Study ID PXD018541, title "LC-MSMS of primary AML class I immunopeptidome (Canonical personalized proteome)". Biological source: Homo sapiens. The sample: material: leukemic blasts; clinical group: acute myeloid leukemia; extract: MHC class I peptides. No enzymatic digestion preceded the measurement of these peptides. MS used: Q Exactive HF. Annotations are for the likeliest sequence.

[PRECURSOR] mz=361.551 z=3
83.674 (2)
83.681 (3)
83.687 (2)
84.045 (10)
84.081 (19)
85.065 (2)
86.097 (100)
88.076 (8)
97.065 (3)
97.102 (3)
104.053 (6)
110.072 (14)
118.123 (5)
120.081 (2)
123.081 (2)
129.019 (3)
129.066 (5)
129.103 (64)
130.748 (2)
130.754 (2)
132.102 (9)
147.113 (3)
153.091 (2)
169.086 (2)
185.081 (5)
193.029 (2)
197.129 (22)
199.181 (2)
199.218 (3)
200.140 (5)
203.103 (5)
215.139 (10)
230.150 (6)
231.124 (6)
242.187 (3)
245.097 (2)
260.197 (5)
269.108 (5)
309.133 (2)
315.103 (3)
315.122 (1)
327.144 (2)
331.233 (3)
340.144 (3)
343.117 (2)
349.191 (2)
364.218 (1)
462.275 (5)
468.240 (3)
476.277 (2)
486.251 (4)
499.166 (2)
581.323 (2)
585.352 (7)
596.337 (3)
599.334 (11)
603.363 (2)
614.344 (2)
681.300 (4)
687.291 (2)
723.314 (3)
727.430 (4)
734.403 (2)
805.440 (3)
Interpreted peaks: 132.102 [y1] | 260.197 [y2] | 331.233 [y3] | 462.275 [y4] | 599.334 [y5] | 727.430 [y6] | 364.218 [y6^2] | 476.277 [b8^2] | 242.187 [y2-H2O] | 603.363 [b5-H2O] | 734.403 [b6-H2O] | 805.440 [b7-H2O] | 215.139 [a2] | 200.140 [internal AK] | 269.108 [internal HM] | 340.144 [internal HMA] | 468.240 [internal KHMA] | 84.045 [immonium E-H2O] | 84.081 [immonium K-NH3] | 86.097 [immonium L/I] | 104.053 [immonium M] | 110.072 [immonium H]
Hits:
* EIIKHMAKL 99%
From protein: AP-3 complex subunit beta-1 (AP3B1, O00203)
Residues: 478-486
Protein's organism: Homo sapiens
Precursor neutral mass: 1081.631 Da
Stretches of unproven order: E1-I3